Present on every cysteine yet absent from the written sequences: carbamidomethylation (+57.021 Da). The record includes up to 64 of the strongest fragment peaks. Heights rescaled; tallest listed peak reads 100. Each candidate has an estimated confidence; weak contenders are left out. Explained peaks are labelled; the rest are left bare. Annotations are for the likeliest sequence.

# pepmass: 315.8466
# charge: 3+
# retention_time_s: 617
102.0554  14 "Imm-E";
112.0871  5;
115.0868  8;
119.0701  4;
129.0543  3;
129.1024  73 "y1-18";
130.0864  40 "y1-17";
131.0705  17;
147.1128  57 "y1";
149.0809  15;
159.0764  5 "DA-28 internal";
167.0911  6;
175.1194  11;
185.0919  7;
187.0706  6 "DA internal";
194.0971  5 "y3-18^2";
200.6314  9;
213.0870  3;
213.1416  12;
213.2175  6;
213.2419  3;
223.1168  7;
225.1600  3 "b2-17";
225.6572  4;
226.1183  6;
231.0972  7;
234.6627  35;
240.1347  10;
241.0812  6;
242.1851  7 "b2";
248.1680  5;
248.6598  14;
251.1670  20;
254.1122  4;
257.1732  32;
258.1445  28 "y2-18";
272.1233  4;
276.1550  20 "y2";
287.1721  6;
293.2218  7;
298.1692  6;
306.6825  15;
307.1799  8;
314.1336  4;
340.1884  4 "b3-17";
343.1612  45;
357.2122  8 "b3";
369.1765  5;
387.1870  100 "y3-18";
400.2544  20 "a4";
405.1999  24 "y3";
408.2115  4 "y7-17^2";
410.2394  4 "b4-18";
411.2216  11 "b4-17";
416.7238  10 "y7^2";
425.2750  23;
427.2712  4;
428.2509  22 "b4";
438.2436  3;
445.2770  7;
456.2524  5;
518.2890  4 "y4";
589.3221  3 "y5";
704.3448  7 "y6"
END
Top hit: LKDAIEEK
Conf.: 0.99
Close rivals: -
PTMs: none | Chemical formula: C41H72N10O15 | Precursor mass error: +0.1 ppm | Explained intensity: 54% | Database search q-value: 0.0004 | From protein: Unconventional myosin-Ib (MYO1B, O43795) | Protein positions: 979-986 | Precursor neutral mass: 944.518 Da | Residues whose order the peaks leave open: none

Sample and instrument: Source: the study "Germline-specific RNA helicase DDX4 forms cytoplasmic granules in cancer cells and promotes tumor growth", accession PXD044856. The sample originates from Homo sapiens. Experimental condition: treatment: control IgG immunoprecipitation; extract: immunoprecipitate. The proteins were cleaved with trypsin. Acquisition: HCD on LTQ Orbitrap Elite.